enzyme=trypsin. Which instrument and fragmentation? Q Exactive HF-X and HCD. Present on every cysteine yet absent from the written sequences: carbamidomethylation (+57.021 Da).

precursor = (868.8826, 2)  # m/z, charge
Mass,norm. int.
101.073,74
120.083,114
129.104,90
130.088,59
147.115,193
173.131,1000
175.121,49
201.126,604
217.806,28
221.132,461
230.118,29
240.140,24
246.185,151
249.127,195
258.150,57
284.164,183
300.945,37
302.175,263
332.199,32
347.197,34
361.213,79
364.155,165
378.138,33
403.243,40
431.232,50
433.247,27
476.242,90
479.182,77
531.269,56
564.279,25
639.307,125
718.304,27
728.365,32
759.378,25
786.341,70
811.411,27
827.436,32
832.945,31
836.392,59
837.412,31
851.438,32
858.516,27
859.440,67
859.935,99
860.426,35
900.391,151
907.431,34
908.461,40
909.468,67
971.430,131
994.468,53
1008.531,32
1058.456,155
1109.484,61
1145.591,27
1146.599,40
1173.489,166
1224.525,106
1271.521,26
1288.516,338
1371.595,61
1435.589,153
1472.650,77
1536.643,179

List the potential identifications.
- TVTFDDSANM(+15.99)YDDVK (99%)

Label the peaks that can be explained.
{"imm(F)": 120.083, "y1-18": 129.104, "y1-17": 130.088, "y1": 147.115, "a2": 173.131, "b2": 201.126, "int TF-28": 221.132, "y2": 246.185, "int TF": 249.127, "b3-18": 284.164, "b3": 302.175, "y3": 361.213, "int TFD": 364.155, "b4-18": 431.232, "y4": 476.242, "int TFDD": 479.182, "b5": 564.279, "y5": 639.307, "y12^2+": 718.304, "y6": 786.341, "y7-64": 836.392, "y7": 900.391, "y8-64": 907.431, "y8": 971.430, "y9-64": 994.468, "y9": 1058.456, "y10-64": 1109.484, "y10": 1173.489, "y11-64": 1224.525, "y11": 1288.516, "y12-64": 1371.595, "y12": 1435.589, "y13": 1536.643}

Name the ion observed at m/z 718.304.
For m/z 718.304, the assignment is y12^2+: the last 12 residues (FDDSANMYDDVK), charge 2+.

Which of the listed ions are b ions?
b2, b3 and b5.